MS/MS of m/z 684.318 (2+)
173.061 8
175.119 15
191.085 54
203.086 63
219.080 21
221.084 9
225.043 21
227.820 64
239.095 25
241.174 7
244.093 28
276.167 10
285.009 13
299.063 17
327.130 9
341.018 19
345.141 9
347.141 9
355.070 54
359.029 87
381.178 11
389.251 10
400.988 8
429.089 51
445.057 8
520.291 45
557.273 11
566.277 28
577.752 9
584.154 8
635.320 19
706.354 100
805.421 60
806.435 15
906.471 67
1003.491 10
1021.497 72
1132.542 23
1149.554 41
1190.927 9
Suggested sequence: SMQDTVADMLTR (confidence 0.99)
Formula: C54H94N16O21S2
Calculated mass: 1366.6221 Da
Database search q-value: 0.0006
Observed mass: 1366.621 Da
Marked peaks:
173.061 8 unassigned
175.119 15 y1
191.085 54 a2
203.086 63 unassigned
219.080 21 b2
221.084 9 unassigned
225.043 21 unassigned
227.820 64 unassigned
239.095 25 unassigned
241.174 7 unassigned
244.093 28 QD internal
276.167 10 y2
285.009 13 unassigned
299.063 17 unassigned
327.130 9 QDT-H2O internal
341.018 19 unassigned
345.141 9 QDT internal
347.141 9 b3
355.070 54 unassigned
359.029 87 unassigned
381.178 11 unassigned
389.251 10 y3
400.988 8 unassigned
429.089 51 unassigned
445.057 8 unassigned
520.291 45 y4
557.273 11 unassigned
566.277 28 y10-H2O(2+)
577.752 9 unassigned
584.154 8 unassigned
635.320 19 y5
706.354 100 y6
805.421 60 y7
806.435 15 unassigned
906.471 67 y8
1003.491 10 y9-H2O
1021.497 72 y9
1132.542 23 unassigned
1149.554 41 y10
1190.927 9 unassigned

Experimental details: Protein cleavage by trypsin. Data acquired on Orbitrap Exploris 240.